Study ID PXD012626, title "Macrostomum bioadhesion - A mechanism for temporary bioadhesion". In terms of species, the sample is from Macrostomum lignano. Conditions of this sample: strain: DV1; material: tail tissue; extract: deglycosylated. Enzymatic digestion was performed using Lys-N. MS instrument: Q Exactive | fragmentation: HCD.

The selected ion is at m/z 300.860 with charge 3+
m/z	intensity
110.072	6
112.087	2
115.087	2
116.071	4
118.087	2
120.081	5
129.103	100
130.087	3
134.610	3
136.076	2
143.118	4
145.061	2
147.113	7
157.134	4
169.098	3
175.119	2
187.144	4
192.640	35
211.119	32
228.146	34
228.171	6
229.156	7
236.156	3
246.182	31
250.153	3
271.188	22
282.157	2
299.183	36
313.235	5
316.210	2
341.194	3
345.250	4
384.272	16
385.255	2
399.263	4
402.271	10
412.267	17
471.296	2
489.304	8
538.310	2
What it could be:
1. ARALSGVKV | firm, 99%
Modified residues: none; Elemental formula: C39H73N13O11; Monoisotopic mass: 899.5553 Da; Share of listed intensity explained: 54%; Cleavages seen: 7 of 8; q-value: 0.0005; Observed mass: 899.558 Da; Peptide ends: one end was not made by the enzyme
Peak annotations:
110.072	6	none
112.087	2	imm(R-NH3)
115.087	2	none
116.071	4	none
118.087	2	y1+
120.081	5	none
129.103	100	none
130.087	3	none
134.610	3	none
136.076	2	none
143.118	4	none
145.061	2	internal SG
147.113	7	none
157.134	4	none
169.098	3	none
175.119	2	none
187.144	4	none
192.640	35	none
211.119	32	b2-NH3+
228.146	34	b2+
228.171	6	y2-H2O+
229.156	7	y2-NH3+
236.156	3	none
246.182	31	y2+
250.153	3	b5++
271.188	22	a3+
282.157	2	b3-NH3+
299.183	36	b3+
313.235	5	none
316.210	2	none
341.194	3	none
345.250	4	y3+
384.272	16	a4+
385.255	2	none
399.263	4	none
402.271	10	y4+
412.267	17	b4+
471.296	2	y5-H2O+
489.304	8	y5+
538.310	2	b6-H2O+